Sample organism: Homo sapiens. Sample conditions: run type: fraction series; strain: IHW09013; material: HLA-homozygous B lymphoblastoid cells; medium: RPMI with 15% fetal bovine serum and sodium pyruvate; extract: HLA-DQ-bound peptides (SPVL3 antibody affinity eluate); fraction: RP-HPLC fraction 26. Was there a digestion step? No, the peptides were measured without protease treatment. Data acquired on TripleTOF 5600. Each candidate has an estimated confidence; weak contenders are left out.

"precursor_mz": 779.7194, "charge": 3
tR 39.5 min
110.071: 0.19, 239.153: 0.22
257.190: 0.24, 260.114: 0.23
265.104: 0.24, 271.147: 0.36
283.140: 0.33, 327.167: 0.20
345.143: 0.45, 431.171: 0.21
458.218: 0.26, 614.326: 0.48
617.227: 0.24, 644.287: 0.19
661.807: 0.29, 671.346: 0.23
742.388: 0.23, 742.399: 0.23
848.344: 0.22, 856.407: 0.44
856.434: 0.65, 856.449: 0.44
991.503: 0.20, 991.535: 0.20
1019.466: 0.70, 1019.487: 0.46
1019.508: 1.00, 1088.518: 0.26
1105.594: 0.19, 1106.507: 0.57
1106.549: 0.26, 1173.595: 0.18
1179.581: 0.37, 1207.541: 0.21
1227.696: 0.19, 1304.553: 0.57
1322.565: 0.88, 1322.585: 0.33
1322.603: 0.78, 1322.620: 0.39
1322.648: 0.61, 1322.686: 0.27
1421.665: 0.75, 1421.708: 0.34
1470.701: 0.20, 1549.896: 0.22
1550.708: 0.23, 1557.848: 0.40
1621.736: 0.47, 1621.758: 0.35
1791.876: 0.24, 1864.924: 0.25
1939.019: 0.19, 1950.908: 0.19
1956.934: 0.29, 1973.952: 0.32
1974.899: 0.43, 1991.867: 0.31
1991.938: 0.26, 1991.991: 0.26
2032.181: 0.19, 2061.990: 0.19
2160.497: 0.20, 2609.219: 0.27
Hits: {"(ac)-SSQIRQNYSTDVEAAVNSLVN": 0.99}
Modified residues: acetylation on the N-terminus
Monoisotopic mass: 2336.1244 Da
Precursor mass error: +5.1 ppm
Intensity explained: 36%
Backbone bonds with an ion: 13 of 20
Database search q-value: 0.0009
Protein: Ferritin light chain (FTL, P02792)
Position in protein: 2-22
Measured neutral mass: 2336.136 Da
Residues whose order the peaks leave open: S1-Q3, A15-V16, N17-N21
Annotated peaks: b3 at 345.143; b4 at 458.218; b5 at 614.326; b11^2 at 661.807; b6 at 742.388; b7 at 856.434; a8 at 991.503; b8 at 1019.487; b9-H2O at 1088.518; b9 at 1106.507; a10 at 1179.581; b10 at 1207.541; b11-H2O at 1304.553; b11 at 1322.603; b12 at 1421.665; b13 at 1550.708; b14 at 1621.736; b16 at 1791.876; b18-H2O at 1974.899